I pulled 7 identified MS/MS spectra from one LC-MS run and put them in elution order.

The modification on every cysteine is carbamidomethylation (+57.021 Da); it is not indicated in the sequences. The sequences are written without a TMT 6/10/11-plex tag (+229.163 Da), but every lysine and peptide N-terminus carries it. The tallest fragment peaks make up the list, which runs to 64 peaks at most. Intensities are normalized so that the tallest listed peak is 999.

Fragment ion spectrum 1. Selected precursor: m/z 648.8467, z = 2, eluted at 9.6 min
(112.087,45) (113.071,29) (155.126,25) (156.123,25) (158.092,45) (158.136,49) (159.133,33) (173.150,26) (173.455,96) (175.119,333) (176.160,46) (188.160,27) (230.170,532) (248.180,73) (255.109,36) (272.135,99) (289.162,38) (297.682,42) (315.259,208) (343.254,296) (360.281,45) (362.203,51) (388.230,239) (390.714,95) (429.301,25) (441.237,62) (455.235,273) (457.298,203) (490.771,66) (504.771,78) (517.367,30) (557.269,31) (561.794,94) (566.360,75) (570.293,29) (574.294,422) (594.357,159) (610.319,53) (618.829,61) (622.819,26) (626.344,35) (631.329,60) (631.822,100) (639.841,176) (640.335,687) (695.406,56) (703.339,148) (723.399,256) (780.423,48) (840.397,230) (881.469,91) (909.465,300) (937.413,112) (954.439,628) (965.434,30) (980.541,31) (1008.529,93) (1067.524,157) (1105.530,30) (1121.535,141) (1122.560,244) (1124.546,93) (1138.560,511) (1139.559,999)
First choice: INHEGEVNR (very strong)
Assigned peaks:
(112.087,45)(imm(R-17)) (113.071,29)(none) (155.126,25)(none) (156.123,25)(none) (158.092,45)(y1-17) (158.136,49)(none) (159.133,33)(none) (173.150,26)(none) (173.455,96)(none) (175.119,333)(y1) (176.160,46)(none) (188.160,27)(none) (230.170,532)(cleaved tag) (248.180,73)(none) (255.109,36)(none) (272.135,99)(y2-17) (289.162,38)(y2) (297.682,42)(none) (315.259,208)(a1) (343.254,296)(b1) (360.281,45)(none) (362.203,51)(b4(2+)) (388.230,239)(y3) (390.714,95)(b5(2+)) (429.301,25)(a2) (441.237,62)(none) (455.235,273)(b6(2+)) (457.298,203)(b2) (490.771,66)(none) (504.771,78)(b7(2+)) (517.367,30)(none) (557.269,31)(y5-17) (561.794,94)(b8(2+)) (566.360,75)(a3) (570.293,29)(none) (574.294,422)(y5) (594.357,159)(b3) (610.319,53)(none) (618.829,61)(none) (622.819,26)(none) (626.344,35)(none) (631.329,60)(none) (631.822,100)(none) (639.841,176)(p-18(2+)) (640.335,687)(p-17(2+)) (695.406,56)(a4) (703.339,148)(y6) (723.399,256)(b4) (780.423,48)(b5) (840.397,230)(y7) (881.469,91)(a6) (909.465,300)(b6) (937.413,112)(y8-17) (954.439,628)(y8) (965.434,30)(none) (980.541,31)(a7) (1008.529,93)(b7) (1067.524,157)(none) (1105.530,30)(none) (1121.535,141)(none) (1122.560,244)(none) (1124.546,93)(none) (1138.560,511)(none) (1139.559,999)(none)

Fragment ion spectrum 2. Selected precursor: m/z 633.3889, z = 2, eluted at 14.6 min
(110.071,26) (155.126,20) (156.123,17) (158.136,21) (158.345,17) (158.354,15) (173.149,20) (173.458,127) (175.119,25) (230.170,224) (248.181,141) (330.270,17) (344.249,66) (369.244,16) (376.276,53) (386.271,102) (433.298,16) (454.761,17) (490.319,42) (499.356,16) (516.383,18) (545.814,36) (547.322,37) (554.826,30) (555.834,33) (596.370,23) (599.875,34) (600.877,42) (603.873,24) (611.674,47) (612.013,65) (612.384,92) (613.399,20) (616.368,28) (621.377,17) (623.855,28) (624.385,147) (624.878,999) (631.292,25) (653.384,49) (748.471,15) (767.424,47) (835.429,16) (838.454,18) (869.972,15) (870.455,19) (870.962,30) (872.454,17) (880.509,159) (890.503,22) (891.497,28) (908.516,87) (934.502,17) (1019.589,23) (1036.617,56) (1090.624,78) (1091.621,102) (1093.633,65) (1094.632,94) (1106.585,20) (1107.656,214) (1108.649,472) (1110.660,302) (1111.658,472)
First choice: RLNYGGK (very strong)
Assigned peaks:
(110.071,26)(none) (155.126,20)(none) (156.123,17)(none) (158.136,21)(none) (158.345,17)(none) (158.354,15)(none) (173.149,20)(none) (173.458,127)(none) (175.119,25)(none) (230.170,224)(cleaved tag) (248.181,141)(none) (330.270,17)(none) (344.249,66)(none) (369.244,16)(none) (376.276,53)(y1) (386.271,102)(b1) (433.298,16)(y2) (454.761,17)(none) (490.319,42)(y3) (499.356,16)(b2) (516.383,18)(none) (545.814,36)(none) (547.322,37)(none) (554.826,30)(none) (555.834,33)(none) (596.370,23)(b3-17) (599.875,34)(none) (600.877,42)(none) (603.873,24)(none) (611.674,47)(none) (612.013,65)(none) (612.384,92)(none) (613.399,20)(b3) (616.368,28)(none) (621.377,17)(none) (623.855,28)(none) (624.385,147)(p-18(2+)) (624.878,999)(p-17(2+)) (631.292,25)(none) (653.384,49)(y4) (748.471,15)(none) (767.424,47)(y5) (835.429,16)(none) (838.454,18)(none) (869.972,15)(none) (870.455,19)(none) (870.962,30)(none) (872.454,17)(none) (880.509,159)(y6) (890.503,22)(b6) (891.497,28)(none) (908.516,87)(none) (934.502,17)(none) (1019.589,23)(none) (1036.617,56)(none) (1090.624,78)(none) (1091.621,102)(none) (1093.633,65)(none) (1094.632,94)(none) (1106.585,20)(none) (1107.656,214)(none) (1108.649,472)(none) (1110.660,302)(none) (1111.658,472)(none)

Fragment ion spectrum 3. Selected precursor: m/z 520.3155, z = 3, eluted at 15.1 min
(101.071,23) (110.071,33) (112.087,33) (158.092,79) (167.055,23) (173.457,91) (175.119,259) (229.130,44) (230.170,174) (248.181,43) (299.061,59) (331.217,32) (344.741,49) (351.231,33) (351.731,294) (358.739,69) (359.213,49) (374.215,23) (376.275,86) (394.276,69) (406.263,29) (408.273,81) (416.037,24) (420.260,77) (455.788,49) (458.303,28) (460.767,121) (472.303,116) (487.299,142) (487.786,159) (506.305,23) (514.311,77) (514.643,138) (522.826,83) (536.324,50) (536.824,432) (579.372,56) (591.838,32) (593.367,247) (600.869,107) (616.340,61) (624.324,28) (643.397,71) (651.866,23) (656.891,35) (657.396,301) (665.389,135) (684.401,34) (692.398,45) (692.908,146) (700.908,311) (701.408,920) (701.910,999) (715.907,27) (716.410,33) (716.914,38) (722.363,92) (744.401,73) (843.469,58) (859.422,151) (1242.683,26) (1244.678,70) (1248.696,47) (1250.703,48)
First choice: EKVQELQAR (very strong)
Assigned peaks:
(101.071,23)(imm(Q)) (110.071,33)(none) (112.087,33)(imm(R-17)) (158.092,79)(y1-17) (167.055,23)(none) (173.457,91)(none) (175.119,259)(y1) (229.130,44)(y2-17) (230.170,174)(cleaved tag) (248.181,43)(none) (299.061,59)(none) (331.217,32)(a1) (344.741,49)(none) (351.231,33)(none) (351.731,294)(none) (358.739,69)(b2(2+)) (359.213,49)(b1) (374.215,23)(y3) (376.275,86)(none) (394.276,69)(none) (406.263,29)(none) (408.273,81)(b3(2+)) (416.037,24)(none) (420.260,77)(none) (455.788,49)(none) (458.303,28)(none) (460.767,121)(none) (472.303,116)(b4(2+)) (487.299,142)(y4) (487.786,159)(none) (506.305,23)(none) (514.311,77)(p-18(3+)) (514.643,138)(p-17(3+)) (522.826,83)(none) (536.324,50)(none) (536.824,432)(b5(2+)) (579.372,56)(none) (591.838,32)(none) (593.367,247)(b6(2+)) (600.869,107)(y8(2+)) (616.340,61)(y5) (624.324,28)(none) (643.397,71)(none) (651.866,23)(none) (656.891,35)(none) (657.396,301)(b7(2+)) (665.389,135)(none) (684.401,34)(b8-17(2+)) (692.398,45)(none) (692.908,146)(b8(2+)) (700.908,311)(none) (701.408,920)(none) (701.910,999)(none) (715.907,27)(none) (716.410,33)(none) (716.914,38)(none) (722.363,92)(none) (744.401,73)(y6) (843.469,58)(y7) (859.422,151)(none) (1242.683,26)(none) (1244.678,70)(none) (1248.696,47)(none) (1250.703,48)(none)

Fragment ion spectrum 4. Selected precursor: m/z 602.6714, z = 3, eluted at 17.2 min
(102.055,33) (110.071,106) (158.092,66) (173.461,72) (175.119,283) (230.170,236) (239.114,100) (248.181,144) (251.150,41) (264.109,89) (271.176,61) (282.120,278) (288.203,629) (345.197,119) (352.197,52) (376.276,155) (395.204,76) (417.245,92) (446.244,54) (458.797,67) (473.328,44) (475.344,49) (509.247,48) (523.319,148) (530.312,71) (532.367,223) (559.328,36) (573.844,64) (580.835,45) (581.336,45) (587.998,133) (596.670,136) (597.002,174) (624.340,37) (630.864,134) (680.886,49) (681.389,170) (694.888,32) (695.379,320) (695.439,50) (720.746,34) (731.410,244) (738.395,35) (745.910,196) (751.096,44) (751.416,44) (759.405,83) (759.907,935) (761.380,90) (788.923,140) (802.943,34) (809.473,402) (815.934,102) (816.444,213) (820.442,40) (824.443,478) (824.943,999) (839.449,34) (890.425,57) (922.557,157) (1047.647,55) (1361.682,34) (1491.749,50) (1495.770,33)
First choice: DTLKETNEELR (very strong)
Assigned peaks:
(102.055,33)(imm(E)) (110.071,106)(none) (158.092,66)(y1-17) (173.461,72)(none) (175.119,283)(y1) (230.170,236)(cleaved tag) (239.114,100)(none) (248.181,144)(none) (251.150,41)(none) (264.109,89)(none) (271.176,61)(y2-17) (282.120,278)(none) (288.203,629)(y2) (345.197,119)(b1) (352.197,52)(none) (376.276,155)(none) (395.204,76)(none) (417.245,92)(y3) (446.244,54)(b2) (458.797,67)(b4(2+)) (473.328,44)(none) (475.344,49)(none) (509.247,48)(none) (523.319,148)(b5(2+)) (530.312,71)(none) (532.367,223)(none) (559.328,36)(b3) (573.844,64)(b6(2+)) (580.835,45)(none) (581.336,45)(none) (587.998,133)(none) (596.670,136)(p-18(3+)) (597.002,174)(p-17(3+)) (624.340,37)(y8(2+)) (630.864,134)(b7(2+)) (680.886,49)(y9(2+)) (681.389,170)(none) (694.888,32)(none) (695.379,320)(b8(2+)) (695.439,50)(none) (720.746,34)(none) (731.410,244)(y10(2+)) (738.395,35)(none) (745.910,196)(none) (751.096,44)(none) (751.416,44)(none) (759.405,83)(none) (759.907,935)(b9(2+)) (761.380,90)(y6) (788.923,140)(none) (802.943,34)(none) (809.473,402)(none) (815.934,102)(none) (816.444,213)(b10(2+)) (820.442,40)(none) (824.443,478)(none) (824.943,999)(none) (839.449,34)(none) (890.425,57)(y7) (922.557,157)(none) (1047.647,55)(none) (1361.682,34)(none) (1491.749,50)(none) (1495.770,33)(none)

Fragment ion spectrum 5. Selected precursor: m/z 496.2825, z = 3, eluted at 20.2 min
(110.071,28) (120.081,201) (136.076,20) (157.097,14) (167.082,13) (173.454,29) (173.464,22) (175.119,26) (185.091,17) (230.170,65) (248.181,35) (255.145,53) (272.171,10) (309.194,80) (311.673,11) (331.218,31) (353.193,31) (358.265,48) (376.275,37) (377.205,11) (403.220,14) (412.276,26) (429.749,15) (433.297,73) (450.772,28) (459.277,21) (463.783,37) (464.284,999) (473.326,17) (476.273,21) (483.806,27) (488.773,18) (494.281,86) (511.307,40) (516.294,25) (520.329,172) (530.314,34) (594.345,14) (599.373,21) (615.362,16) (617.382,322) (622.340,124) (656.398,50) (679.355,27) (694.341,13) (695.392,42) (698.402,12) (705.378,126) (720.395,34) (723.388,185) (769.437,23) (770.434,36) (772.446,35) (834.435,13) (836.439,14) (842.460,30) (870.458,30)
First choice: TYQTFPSGK (very strong)
Assigned peaks:
(110.071,28)(none) (120.081,201)(imm(F)) (136.076,20)(imm(Y)) (157.097,14)(internal PS-28) (167.082,13)(internal PS-18) (173.454,29)(none) (173.464,22)(none) (175.119,26)(none) (185.091,17)(internal PS) (230.170,65)(cleaved tag) (248.181,35)(none) (255.145,53)(none) (272.171,10)(none) (309.194,80)(y4(2+)) (311.673,11)(none) (331.218,31)(b1) (353.193,31)(none) (358.265,48)(y1-18) (376.275,37)(y1) (377.205,11)(none) (403.220,14)(none) (412.276,26)(none) (429.749,15)(none) (433.297,73)(y2) (450.772,28)(none) (459.277,21)(none) (463.783,37)(none) (464.284,999)(none) (473.326,17)(none) (476.273,21)(b2-18) (483.806,27)(none) (488.773,18)(y7-17(2+)) (494.281,86)(b2) (511.307,40)(none) (516.294,25)(none) (520.329,172)(y3) (530.314,34)(none) (594.345,14)(a3) (599.373,21)(y4-18) (615.362,16)(none) (617.382,322)(y4) (622.340,124)(b3) (656.398,50)(none) (679.355,27)(none) (694.341,13)(none) (695.392,42)(a4) (698.402,12)(none) (705.378,126)(b4-18) (720.395,34)(none) (723.388,185)(b4) (769.437,23)(none) (770.434,36)(none) (772.446,35)(none) (834.435,13)(none) (836.439,14)(none) (842.460,30)(a5) (870.458,30)(b5)

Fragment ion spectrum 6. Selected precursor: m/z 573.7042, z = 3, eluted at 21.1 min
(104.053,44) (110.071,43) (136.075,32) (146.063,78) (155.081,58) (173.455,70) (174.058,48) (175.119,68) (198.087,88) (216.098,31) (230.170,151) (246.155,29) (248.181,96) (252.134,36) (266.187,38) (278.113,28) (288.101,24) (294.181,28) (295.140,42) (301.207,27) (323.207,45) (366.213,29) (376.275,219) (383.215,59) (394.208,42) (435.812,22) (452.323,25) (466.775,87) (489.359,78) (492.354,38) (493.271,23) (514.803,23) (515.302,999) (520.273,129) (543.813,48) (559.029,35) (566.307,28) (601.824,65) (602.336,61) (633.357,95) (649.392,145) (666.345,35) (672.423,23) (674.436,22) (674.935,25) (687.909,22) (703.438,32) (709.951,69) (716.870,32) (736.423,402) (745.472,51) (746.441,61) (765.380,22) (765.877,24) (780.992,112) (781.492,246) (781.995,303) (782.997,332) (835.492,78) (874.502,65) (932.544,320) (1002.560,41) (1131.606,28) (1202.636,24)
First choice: AATELTGLKK (strong)
Assigned peaks:
(104.053,44)(none) (110.071,43)(none) (136.075,32)(none) (146.063,78)(none) (155.081,58)(none) (173.455,70)(none) (174.058,48)(none) (175.119,68)(none) (198.087,88)(none) (216.098,31)(none) (230.170,151)(cleaved tag) (246.155,29)(none) (248.181,96)(none) (252.134,36)(none) (266.187,38)(none) (278.113,28)(none) (288.101,24)(none) (294.181,28)(none) (295.140,42)(none) (301.207,27)(b1) (323.207,45)(none) (366.213,29)(none) (376.275,219)(y1) (383.215,59)(none) (394.208,42)(none) (435.812,22)(none) (452.323,25)(y4(2+)) (466.775,87)(none) (489.359,78)(none) (492.354,38)(none) (493.271,23)(none) (514.803,23)(none) (515.302,999)(none) (520.273,129)(none) (543.813,48)(none) (559.029,35)(none) (566.307,28)(none) (601.824,65)(none) (602.336,61)(b4) (633.357,95)(none) (649.392,145)(none) (666.345,35)(none) (672.423,23)(b9(2+)) (674.436,22)(y8(2+)) (674.935,25)(y8(2+) isotope) (687.909,22)(none) (703.438,32)(none) (709.951,69)(y9(2+)) (716.870,32)(none) (736.423,402)(none) (745.472,51)(none) (746.441,61)(none) (765.380,22)(none) (765.877,24)(none) (780.992,112)(none) (781.492,246)(none) (781.995,303)(none) (782.997,332)(none) (835.492,78)(none) (874.502,65)(none) (932.544,320)(none) (1002.560,41)(none) (1131.606,28)(none) (1202.636,24)(none)

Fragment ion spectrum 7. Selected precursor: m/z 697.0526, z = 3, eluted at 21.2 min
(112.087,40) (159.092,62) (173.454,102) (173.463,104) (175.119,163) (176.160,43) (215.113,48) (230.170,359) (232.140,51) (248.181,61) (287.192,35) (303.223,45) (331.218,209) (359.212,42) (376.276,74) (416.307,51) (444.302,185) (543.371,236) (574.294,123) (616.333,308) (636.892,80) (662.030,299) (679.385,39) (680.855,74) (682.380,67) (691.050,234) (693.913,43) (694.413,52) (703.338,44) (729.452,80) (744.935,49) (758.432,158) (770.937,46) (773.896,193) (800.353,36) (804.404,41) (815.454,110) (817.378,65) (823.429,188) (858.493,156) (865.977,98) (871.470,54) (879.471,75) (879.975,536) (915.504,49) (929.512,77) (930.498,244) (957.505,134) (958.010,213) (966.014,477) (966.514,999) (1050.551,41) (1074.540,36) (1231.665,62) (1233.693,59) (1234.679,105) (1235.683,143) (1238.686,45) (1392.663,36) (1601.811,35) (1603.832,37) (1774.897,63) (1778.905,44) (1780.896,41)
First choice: TIVWEGKNENEVGR (very strong)
Assigned peaks:
(112.087,40)(imm(R-17)) (159.092,62)(imm(W)) (173.454,102)(none) (173.463,104)(none) (175.119,163)(y1) (176.160,43)(none) (215.113,48)(y2-17) (230.170,359)(cleaved tag) (232.140,51)(y2) (248.181,61)(none) (287.192,35)(none) (303.223,45)(a1) (331.218,209)(b1) (359.212,42)(none) (376.276,74)(none) (416.307,51)(a2) (444.302,185)(b2) (543.371,236)(b3) (574.294,123)(y5) (616.333,308)(y9(2+)) (636.892,80)(b7(2+)) (662.030,299)(none) (679.385,39)(none) (680.855,74)(y10(2+)) (682.380,67)(none) (691.050,234)(p-18(3+)) (693.913,43)(b8(2+)) (694.413,52)(b8(2+) isotope) (703.338,44)(y6) (729.452,80)(b4) (744.935,49)(none) (758.432,158)(b9(2+)) (770.937,46)(none) (773.896,193)(y11(2+)) (800.353,36)(y7-17) (804.404,41)(none) (815.454,110)(b10(2+)) (817.378,65)(y7) (823.429,188)(y12(2+)) (858.493,156)(b5) (865.977,98)(none) (871.470,54)(b11-17(2+)) (879.471,75)(none) (879.975,536)(b11(2+)) (915.504,49)(none) (929.512,77)(b12(2+)) (930.498,244)(none) (957.505,134)(none) (958.010,213)(none) (966.014,477)(none) (966.514,999)(none) (1050.551,41)(none) (1074.540,36)(none) (1231.665,62)(y9) (1233.693,59)(none) (1234.679,105)(none) (1235.683,143)(none) (1238.686,45)(none) (1392.663,36)(none) (1601.811,35)(none) (1603.832,37)(none) (1774.897,63)(none) (1778.905,44)(none) (1780.896,41)(none)

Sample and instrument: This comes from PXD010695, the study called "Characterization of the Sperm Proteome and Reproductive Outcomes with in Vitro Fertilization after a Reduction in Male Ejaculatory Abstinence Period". The specimen is from Homo sapiens. Experimental condition: material: sperm from semen; clinical group: normal. The protein sample was treated with trypsin for digestion. Instrument and fragmentation method: Orbitrap Fusion, HCD.